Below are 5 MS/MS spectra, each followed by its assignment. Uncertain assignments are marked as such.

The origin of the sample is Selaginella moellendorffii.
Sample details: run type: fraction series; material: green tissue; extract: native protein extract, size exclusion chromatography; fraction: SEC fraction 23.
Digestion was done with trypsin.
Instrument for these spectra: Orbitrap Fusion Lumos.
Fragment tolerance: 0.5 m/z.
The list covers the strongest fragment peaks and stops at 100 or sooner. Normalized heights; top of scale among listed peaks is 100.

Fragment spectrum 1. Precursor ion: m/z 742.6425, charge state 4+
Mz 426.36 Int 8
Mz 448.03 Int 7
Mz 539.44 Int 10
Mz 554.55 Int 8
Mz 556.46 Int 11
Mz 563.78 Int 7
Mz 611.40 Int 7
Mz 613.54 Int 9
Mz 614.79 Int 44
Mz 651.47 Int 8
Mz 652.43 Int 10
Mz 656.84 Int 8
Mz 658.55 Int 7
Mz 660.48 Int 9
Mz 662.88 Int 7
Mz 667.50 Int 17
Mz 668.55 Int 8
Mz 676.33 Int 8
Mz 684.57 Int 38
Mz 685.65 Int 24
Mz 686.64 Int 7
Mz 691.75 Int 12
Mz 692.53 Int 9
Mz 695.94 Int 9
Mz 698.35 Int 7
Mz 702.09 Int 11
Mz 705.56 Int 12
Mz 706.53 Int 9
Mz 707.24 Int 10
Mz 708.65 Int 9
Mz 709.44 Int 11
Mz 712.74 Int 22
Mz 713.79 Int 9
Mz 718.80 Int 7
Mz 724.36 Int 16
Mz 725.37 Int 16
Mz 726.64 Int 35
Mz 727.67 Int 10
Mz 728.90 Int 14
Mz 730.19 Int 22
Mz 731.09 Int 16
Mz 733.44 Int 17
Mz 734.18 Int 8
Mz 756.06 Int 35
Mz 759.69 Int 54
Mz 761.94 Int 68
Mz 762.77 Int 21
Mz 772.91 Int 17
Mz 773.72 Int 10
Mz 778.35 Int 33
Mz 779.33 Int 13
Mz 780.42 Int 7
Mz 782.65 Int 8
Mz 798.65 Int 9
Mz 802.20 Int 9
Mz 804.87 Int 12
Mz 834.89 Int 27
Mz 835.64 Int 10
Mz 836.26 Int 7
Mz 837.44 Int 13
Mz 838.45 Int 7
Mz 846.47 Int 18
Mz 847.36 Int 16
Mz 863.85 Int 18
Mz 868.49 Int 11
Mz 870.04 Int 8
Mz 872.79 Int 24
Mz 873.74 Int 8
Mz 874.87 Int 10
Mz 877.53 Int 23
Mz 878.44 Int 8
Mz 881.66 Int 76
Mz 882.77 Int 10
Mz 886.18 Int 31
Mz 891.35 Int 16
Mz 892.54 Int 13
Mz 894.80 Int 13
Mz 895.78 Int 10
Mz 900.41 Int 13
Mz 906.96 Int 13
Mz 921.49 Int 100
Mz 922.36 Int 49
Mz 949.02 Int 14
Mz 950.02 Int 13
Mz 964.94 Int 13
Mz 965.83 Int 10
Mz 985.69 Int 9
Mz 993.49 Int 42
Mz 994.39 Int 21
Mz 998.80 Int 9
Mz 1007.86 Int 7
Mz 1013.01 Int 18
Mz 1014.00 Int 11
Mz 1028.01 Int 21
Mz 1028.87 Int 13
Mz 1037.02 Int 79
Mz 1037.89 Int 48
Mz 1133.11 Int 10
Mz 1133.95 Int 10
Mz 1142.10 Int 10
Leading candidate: WGVNVQPLSGSPAN[Deamidated]FAVYTALLRPHDR as its M+1 isotope
Probability: 90%
Other possibilities: n/a
Molecular formula: C135H204N38O38; Calculated mass: 2965.5199 Da; Share of listed intensity explained: 25%; Precursor neutral mass: 2966.541 Da (M+1 peak)
Fragment annotation:
* 921.49 = y16^2+
* 1037.02 = y19^2+
* 761.94 = y21^3+
* 614.79 = y16^3+
* 993.49 = y18^2+
* 684.57 = b6
* 778.35 = b15^2+
* 964.94 = y17^2+
* 1142.10 = y21^2+
* 662.88 = y18^3+

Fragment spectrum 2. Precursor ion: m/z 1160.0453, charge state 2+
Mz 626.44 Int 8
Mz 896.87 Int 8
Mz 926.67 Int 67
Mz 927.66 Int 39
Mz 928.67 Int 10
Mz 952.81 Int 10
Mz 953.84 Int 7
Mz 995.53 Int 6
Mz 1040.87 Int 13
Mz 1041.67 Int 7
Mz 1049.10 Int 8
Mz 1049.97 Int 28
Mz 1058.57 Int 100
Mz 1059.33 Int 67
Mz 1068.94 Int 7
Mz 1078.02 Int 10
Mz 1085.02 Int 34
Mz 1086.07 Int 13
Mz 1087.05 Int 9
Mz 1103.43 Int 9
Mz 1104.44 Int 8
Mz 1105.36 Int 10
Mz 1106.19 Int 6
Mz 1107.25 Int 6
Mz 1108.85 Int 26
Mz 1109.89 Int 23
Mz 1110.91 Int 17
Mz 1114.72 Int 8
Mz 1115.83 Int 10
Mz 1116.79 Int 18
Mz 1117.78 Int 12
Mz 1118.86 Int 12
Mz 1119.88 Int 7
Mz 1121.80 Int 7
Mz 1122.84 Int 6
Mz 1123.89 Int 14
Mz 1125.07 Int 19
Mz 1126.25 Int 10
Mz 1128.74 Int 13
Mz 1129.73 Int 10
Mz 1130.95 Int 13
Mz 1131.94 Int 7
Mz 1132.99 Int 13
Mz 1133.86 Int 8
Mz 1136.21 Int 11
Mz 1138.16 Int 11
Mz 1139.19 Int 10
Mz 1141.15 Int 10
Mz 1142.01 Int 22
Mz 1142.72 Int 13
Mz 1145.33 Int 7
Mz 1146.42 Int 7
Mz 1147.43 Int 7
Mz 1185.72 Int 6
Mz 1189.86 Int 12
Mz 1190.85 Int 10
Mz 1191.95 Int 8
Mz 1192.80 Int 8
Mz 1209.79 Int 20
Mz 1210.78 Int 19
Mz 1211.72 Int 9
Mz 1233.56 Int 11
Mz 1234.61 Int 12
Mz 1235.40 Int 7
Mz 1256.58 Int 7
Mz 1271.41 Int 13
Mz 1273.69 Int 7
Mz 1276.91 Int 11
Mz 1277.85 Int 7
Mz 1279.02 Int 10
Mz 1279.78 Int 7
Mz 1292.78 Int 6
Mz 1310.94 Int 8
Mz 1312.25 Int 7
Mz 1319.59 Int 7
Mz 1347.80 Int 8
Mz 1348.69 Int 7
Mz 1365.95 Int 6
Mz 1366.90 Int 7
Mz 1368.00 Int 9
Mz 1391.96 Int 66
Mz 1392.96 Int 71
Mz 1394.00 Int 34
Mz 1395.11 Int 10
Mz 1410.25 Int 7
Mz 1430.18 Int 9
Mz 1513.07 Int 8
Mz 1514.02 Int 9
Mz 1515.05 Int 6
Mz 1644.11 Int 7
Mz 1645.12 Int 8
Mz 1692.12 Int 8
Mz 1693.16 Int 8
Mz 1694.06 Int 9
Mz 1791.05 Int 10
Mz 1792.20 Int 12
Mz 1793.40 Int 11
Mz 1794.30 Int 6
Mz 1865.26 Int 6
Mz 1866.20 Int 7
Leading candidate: AMPNIFMFRPADGNETAGSYK as its M+2 isotope
Probability: 85%
Other possibilities: AMPN[Deamidated]IFMFRPADGNETAGSYK as its M+1 isotope (prob. 10%)
Molecular formula: C102H153N27O31S2; Calculated mass: 2316.0667 Da; Share of listed intensity explained: 33%; Precursor neutral mass: 2318.076 Da (M+2 peak)
Fragment annotation for the first candidate:
* 1392.96 = b12 13C
* 926.67 = y9
* 1391.96 = b12
* 927.66 = y9 13C
* 1108.85 = b9
* 1109.89 = b9 13C
* 1209.79 = y12
* 1210.78 = y12 13C
* 1123.89 = y20^2+
* 1792.20 = y16 13C
* 1276.91 = b11
* 1791.05 = y16
* 952.81 = b8 or y17^2+
* 626.44 = y6
* 1692.12 = b15
* 1645.12 = y15 13C
* 1693.16 = b15 13C
* 1513.07 = y14
* 1347.80 = y13-H2O
* 1644.11 = y15
* 1277.85 = b11 13C
* 1348.69 = y13-H2O 13C
* 1365.95 = y13

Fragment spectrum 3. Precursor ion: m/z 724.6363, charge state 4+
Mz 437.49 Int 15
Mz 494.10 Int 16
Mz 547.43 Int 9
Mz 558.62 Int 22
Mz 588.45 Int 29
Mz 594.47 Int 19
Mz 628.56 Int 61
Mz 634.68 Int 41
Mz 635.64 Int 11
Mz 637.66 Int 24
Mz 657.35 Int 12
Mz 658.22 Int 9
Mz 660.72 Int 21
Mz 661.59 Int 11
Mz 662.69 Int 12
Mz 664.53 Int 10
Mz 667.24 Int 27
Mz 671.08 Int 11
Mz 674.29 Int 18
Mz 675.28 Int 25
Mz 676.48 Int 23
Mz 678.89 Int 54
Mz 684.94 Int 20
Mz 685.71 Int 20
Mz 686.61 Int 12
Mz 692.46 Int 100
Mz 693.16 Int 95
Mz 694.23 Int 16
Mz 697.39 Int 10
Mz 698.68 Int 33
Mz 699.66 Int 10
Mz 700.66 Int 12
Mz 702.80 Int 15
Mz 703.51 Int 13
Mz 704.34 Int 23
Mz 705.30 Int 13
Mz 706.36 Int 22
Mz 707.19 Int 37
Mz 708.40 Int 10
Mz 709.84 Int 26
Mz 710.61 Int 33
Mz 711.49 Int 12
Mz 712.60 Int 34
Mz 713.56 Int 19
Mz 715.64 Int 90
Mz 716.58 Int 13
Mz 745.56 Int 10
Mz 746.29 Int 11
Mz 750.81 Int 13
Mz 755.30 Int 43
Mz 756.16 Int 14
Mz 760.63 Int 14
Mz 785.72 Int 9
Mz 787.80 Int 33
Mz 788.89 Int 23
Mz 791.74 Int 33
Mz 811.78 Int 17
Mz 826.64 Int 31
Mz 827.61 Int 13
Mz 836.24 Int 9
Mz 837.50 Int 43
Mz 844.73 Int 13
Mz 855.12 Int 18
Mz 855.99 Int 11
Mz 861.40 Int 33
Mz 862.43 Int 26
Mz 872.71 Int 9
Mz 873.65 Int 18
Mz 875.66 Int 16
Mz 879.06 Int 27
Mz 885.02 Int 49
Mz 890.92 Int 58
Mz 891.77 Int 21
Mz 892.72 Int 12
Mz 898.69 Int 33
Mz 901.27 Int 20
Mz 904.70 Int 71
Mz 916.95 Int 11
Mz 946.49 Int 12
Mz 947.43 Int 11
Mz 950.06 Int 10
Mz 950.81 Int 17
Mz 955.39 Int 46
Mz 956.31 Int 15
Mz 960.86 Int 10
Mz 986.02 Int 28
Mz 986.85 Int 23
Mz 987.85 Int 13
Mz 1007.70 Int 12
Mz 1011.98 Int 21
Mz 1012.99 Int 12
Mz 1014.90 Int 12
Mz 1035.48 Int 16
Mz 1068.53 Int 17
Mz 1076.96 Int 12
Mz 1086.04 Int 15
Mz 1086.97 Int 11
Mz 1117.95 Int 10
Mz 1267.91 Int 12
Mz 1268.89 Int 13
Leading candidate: ALSDHHVLLEGTLLKPN[Deamidated]MVTHGSEAPK
Probability: 90%
Other possibilities: n/a
Molecular formula: C127H207N35O40S; Calculated mass: 2894.4960 Da; Share of listed intensity explained: 25%; Precursor neutral mass: 2894.516 Da
Fragment annotation:
* 904.70 = y25^3+
* 890.92 = y17^2+
* 885.02 = b25^3+
* 955.39 = y18^2+
* 755.30 = y14^2+
* 837.50 = y23^3+
* 861.40 = b24^3+
* 698.68 = y13^2+
* 791.74 = y22^3+
* 826.64 = y8
* 588.45 = y6
* 986.02 = b18^2+
* 1011.98 = y19^2+
* 1068.53 = y20^2+
* 1035.48 = b19^2+
* 1086.04 = b20^2+
* 827.61 = y8 13C

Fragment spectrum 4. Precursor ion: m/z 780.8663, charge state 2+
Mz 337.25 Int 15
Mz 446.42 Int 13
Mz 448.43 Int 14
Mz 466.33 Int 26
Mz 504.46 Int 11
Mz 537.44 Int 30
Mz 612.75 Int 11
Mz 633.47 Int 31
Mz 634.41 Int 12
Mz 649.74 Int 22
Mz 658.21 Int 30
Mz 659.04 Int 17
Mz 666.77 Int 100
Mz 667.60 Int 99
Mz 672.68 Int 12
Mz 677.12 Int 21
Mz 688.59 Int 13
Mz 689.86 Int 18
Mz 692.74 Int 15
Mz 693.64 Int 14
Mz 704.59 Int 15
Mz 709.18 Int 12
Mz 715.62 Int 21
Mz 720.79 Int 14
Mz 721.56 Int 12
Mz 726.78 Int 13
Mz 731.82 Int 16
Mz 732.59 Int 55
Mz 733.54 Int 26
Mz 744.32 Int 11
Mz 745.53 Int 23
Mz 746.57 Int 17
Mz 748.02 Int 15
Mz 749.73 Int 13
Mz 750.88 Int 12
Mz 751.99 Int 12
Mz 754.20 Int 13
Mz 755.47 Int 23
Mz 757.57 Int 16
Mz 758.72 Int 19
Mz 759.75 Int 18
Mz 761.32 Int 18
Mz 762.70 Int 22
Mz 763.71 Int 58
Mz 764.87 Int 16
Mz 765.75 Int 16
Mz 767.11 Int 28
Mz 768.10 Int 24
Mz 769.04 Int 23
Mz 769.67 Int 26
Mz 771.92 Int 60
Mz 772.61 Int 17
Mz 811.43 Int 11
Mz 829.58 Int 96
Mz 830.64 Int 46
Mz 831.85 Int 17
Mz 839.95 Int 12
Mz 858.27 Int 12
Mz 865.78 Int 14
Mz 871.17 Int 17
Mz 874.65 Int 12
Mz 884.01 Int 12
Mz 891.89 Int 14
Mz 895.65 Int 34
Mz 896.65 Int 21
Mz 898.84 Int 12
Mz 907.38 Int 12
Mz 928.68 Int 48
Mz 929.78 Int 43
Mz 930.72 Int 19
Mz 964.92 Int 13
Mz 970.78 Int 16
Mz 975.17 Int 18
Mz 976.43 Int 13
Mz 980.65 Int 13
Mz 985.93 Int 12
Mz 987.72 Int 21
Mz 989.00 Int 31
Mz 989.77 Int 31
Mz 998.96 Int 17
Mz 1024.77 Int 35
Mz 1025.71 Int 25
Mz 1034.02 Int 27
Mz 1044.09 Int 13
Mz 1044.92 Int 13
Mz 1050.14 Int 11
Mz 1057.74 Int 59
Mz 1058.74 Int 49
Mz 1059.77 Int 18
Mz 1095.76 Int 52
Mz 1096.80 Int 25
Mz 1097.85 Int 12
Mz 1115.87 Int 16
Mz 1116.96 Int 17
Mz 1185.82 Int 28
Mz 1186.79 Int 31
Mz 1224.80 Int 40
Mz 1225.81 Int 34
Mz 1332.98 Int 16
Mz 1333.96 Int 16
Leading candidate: DIFQEVYEAEW[Trp->Kynurenin]K
Probability: 85%
Other possibilities: another sequence or form (prob. 15%)
Molecular formula: C72H101N15O24; Calculated mass: 1559.7144 Da; Share of listed intensity explained: 37%; Precursor neutral mass: 1559.718 Da
Fragment annotation:
* 829.58 = y6
* 771.92 = precursor-H2O^2+
* 1057.74 = y8
* 732.59 = b6
* 1095.76 = b9
* 1058.74 = y8 13C
* 928.68 = y7
* 830.64 = y6 13C
* 1224.80 = b10
* 1024.77 = b8
* 1225.81 = b10 13C
* 895.65 = b7
* 633.47 = b5
* 537.44 = y4
* 1185.82 = y9
* 466.33 = y3
* 733.54 = b6 13C
* 1096.80 = b9 13C
* 1025.71 = b8 13C
* 896.65 = b7 13C
* 1332.98 = y10
* 1333.96 = y10 13C
* 448.43 = y3-H2O
* 634.41 = b5 13C
* 504.46 = b4

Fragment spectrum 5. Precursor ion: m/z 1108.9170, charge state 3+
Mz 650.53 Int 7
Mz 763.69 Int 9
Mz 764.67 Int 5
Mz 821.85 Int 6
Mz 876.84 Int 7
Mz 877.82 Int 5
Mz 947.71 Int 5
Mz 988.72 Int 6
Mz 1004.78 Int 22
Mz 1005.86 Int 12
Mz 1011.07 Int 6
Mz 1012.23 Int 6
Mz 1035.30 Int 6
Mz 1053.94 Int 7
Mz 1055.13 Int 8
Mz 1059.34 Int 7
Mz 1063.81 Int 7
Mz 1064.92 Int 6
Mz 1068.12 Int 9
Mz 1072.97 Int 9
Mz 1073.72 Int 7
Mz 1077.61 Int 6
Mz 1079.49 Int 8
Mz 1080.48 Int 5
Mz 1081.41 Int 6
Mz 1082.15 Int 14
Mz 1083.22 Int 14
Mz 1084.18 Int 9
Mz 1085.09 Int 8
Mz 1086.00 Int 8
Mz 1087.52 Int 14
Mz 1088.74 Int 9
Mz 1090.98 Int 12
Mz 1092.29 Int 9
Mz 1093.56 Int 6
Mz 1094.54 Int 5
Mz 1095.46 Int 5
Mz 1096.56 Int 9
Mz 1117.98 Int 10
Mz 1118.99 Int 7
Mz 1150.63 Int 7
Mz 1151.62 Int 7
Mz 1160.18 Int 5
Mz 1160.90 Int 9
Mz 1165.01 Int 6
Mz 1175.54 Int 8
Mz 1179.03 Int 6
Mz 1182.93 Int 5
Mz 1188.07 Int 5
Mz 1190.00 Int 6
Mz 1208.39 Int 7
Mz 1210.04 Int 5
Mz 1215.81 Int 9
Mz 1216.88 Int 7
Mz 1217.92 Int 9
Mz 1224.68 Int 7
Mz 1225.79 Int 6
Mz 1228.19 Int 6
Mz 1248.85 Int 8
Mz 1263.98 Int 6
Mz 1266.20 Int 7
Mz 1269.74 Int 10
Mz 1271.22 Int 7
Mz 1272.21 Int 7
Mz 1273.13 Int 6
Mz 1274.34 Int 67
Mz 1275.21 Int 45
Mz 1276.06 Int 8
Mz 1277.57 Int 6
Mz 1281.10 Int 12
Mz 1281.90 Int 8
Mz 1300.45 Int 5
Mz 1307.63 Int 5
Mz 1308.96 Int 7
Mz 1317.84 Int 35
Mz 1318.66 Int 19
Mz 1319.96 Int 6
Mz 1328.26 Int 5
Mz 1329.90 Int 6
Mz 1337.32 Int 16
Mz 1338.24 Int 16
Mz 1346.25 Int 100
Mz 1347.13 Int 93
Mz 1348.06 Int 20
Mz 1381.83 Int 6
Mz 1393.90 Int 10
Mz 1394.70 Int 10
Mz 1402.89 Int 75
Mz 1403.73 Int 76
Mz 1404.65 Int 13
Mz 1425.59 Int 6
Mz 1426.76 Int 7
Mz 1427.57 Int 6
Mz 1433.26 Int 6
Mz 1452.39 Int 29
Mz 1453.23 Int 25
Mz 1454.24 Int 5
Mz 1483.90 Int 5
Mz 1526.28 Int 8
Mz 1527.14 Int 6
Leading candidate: SNAFVIGSPTLAGHMPTPIQN[Deamidated]ALGAILSDTTAR as its M+2 isotope
Probability: 30%
Other possibilities: SNAFVIGSPTLAGHMPTPIQ[Deamidated]NALGAILSDTTAR as its M+2 isotope (prob. 20%); another sequence or form (prob. 50%)
Precursor neutral mass: 3323.729 Da (M+2 peak)
Fragment annotation for the first candidate:
* 1346.25 = y27^2+
* 1402.89 = y28^2+
* 1274.34 = y25^2+
* 1317.84 = y26^2+
* 1452.39 = y29^2+
* 1004.78 = y10
* 1337.32 = b27^2+ or y27-H2O^2+
* 1083.22 = y21^2+
* 1281.10 = b26^2+
* 1005.86 = y10 13C
* 1393.90 = y28-H2O^2+
* 1117.98 = y11
* 763.69 = y7
* 1068.12 = b21^2+
* 1215.81 = b13
* 650.53 = y6
* 1216.88 = b13 13C
* 947.71 = y9
* 764.67 = y7 13C
* 1483.90 = b15